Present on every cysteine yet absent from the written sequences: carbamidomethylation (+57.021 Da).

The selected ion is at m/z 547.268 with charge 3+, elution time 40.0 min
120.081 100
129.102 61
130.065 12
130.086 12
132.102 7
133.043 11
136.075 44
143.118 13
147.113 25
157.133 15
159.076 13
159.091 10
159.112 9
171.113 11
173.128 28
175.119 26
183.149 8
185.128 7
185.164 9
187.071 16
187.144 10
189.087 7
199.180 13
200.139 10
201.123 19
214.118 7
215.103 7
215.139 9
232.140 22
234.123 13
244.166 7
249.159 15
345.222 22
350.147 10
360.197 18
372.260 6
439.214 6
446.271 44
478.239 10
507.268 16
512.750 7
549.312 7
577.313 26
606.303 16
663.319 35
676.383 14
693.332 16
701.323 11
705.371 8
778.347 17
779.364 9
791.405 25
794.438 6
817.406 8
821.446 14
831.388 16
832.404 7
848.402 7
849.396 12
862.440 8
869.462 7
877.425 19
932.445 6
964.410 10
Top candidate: KWYVVDADGCTLGR (confidence 0.99)
Modified residues: only the fixed ones
Chemical formula: C72H110N20O22S
Calculated monoisotopic mass: 1638.7824 Da
Bonds covered: 11 of 13
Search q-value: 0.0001
Residues the ladder does not order: K1-Y3
Ion assignments: 133.04 immonium C(cam) | 136.08 immonium Y | 159.09 immonium W | 175.12 y1 | 232.14 y2 | 345.22 y3 | 446.27 y4 | 478.24 b3 | 577.31 b4 | 606.30 y5 | 663.32 y6 | 676.38 b5 | 778.35 y7 | 791.41 b6 | 831.39 y8-H2O | 849.40 y8 | 862.44 b7 | 964.41 y9

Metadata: Protein cleavage by trypsin.